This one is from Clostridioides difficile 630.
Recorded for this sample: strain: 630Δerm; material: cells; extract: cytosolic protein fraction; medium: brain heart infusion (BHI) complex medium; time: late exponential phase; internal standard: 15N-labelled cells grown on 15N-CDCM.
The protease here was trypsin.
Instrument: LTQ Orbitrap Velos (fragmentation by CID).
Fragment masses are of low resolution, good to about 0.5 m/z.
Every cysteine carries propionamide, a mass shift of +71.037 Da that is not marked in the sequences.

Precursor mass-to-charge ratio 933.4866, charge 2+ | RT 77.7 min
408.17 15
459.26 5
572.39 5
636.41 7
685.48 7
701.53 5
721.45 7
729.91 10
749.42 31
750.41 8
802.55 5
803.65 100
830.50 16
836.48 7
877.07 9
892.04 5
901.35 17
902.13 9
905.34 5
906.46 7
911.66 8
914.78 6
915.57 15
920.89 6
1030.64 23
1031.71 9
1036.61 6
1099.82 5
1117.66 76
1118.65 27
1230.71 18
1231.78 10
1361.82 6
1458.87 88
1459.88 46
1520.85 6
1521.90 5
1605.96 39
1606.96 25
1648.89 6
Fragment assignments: 459.26 (y4) | 572.39 (y5 +L) | 701.53 (y6 +E) | 830.50 (y7 +E) | 1030.64 (y9 +SL) | 1117.66 (y10 +S) | 1230.71 (y11 +I) | 1361.82 (y12 +M) | 1458.87 (y13 +P) | 729.91 (y13++) | 1605.96 (y14 +F) | 803.65 (y14++) | 877.07 (y15++ +M(+15.99)) | 408.17 (b3 +IM(+15.99)F) | 636.41 (b5 +PM) | 749.42 (b6 +I) | 836.48 (b7 +S) | 1036.61 (b9 +SL) | 1520.85 (b13) | 1648.89 (b14 +Q) | 905.34 (b8-H2O) | 906.46 (b8-NH3) | 721.45 (a6) | 750.41 (b6 iso1) | 1031.71 (y9 iso1) | 1118.65 (y10 iso1) | 1231.78 (y11 iso1) | 1459.88 (y13 iso1) | 1521.90 (b13 iso1) | 1606.96 (y14 iso1)
Best candidate: IM(+15.99)FPMISSLEELLQAK
Posterior probability: 99%
Alternatives: none in contention
Mods: oxidation on M2
Formula: C84H140N18O25S2
Share of listed intensity explained: 88%
Cleavages seen: 13 of 15
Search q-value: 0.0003
Observed mass: 1864.959 Da